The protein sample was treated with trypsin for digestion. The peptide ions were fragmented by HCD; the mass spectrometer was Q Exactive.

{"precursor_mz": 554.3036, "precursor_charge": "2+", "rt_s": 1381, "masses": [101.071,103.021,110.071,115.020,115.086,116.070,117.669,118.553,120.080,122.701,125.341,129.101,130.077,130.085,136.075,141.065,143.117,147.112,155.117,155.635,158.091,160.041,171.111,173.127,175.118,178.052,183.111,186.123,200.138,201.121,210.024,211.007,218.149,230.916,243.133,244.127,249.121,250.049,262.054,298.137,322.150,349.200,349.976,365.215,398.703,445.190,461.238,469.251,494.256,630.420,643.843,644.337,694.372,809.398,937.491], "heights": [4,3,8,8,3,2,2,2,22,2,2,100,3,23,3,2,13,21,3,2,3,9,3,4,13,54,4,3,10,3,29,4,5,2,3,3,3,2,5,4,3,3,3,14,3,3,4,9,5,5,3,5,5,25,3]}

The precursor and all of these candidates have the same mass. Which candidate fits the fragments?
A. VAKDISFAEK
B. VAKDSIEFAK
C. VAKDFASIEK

Final answer: B, VAKDSIEFAK. Matching b and y ions: 7 for A, 9 for B and 6 for C.

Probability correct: 99%
Labelled peaks: 147.112 y(1) | 218.149 y(2) | 365.215 y(3) | 494.256 y(4) | 694.372 y(6) | 809.398 y(7) | 937.491 y(8) | 469.251 y(8)²⁺ | 171.111 b(2) | 129.101 y(1)-H2O | 130.085 y(1)-NH3 | 200.138 y(2)-H2O | 201.121 y(2)-NH3 | 143.117 a(2) | 445.190 internal-DSIE | 461.238 internal-IEFA | 120.080 imm(F)